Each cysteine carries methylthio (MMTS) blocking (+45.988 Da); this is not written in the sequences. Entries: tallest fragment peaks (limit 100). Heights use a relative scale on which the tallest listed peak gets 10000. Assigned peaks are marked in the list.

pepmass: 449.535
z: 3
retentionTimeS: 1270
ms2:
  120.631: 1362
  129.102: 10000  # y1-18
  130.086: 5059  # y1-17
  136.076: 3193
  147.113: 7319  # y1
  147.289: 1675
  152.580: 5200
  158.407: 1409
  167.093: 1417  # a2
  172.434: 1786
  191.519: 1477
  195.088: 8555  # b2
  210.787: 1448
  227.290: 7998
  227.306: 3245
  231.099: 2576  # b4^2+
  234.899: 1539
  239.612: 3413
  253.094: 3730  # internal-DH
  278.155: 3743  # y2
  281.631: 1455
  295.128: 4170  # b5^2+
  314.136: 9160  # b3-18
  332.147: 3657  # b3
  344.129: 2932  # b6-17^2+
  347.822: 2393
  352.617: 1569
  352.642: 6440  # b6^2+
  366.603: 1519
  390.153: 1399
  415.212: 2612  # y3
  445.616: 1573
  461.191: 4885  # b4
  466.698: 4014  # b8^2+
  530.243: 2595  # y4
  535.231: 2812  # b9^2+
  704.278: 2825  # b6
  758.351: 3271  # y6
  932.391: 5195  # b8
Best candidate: HGHEQDIDHMK (0.99)
Modifications: none
Molecular formula: C55H83N19O19S
Monoisotopic mass: 1345.5833 Da
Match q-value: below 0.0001
Order not shown by the fragments: H1-G2

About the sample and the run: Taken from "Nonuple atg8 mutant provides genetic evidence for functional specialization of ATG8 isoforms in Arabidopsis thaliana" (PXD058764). The sample under study is from Arabidopsis thaliana. Sample details: strain: Col-0; material: seedlings, 7-day-old; extract: streptavidin pull-down of biotinylated proteins, on-bead trypsin digest. Protein cleavage by trypsin. Peptides were fragmented with HCD and the spectra were recorded on Orbitrap Exploris 480.